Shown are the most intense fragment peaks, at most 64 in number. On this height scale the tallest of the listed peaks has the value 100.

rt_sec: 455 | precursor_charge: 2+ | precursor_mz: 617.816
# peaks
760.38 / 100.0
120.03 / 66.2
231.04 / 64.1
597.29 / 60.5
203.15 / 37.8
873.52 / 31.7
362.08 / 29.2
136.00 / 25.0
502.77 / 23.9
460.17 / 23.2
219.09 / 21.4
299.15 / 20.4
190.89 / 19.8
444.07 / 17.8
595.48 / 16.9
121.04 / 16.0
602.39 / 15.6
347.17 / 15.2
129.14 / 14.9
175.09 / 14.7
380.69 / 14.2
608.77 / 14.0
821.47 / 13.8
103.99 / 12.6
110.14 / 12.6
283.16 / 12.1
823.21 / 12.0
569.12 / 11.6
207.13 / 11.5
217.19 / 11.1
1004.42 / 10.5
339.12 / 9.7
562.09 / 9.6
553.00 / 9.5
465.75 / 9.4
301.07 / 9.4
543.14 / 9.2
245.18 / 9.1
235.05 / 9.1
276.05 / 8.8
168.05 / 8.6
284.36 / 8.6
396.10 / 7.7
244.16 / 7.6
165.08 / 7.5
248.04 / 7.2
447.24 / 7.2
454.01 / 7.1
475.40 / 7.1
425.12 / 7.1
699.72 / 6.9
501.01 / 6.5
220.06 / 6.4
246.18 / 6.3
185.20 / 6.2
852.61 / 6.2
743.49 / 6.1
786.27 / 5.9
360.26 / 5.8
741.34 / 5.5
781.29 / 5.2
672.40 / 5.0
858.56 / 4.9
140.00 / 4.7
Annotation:
| m/z | ion |
|---|---|
| 175.09 | y1 +R |
| 347.17 | y3 +TA |
| 460.17 | y4 +L |
| 597.29 | y5 +H |
| 299.15 | y5(2+) |
| 760.38 | y6 +Y |
| 380.69 | y6(2+) |
| 873.52 | y7 +L |
| 1004.42 | y8 +M |
| 502.77 | y8(2+) |
| 231.04 | b2 +TE |
| 362.08 | b3 +M |
| 743.49 | y6-17 |
| 203.15 | a2 |
| 447.24 | a4 |
| 608.77 | parent-18(2+) |
| 103.99 | Imm-M |
| 110.14 | Imm-H |
| 136.00 | Imm-Y |
Shortlist:
#1 TEMLYHLTAR (prob. 0.99)
Chemical formula: C54H87N15O16S; Theoretical neutral mass: 1233.6176 Da; Precursor neutral mass: 1233.617 Da; Order not fixed by the main ion series: T1-E2, T8-A9

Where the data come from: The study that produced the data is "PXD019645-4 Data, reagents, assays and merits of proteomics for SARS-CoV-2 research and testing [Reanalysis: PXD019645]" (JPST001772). Cleavage enzyme: trypsin. Note that the instrument was Orbitrap Fusion Lumos. Fragments were measured at unit resolution, so match them within 0.5 m/z.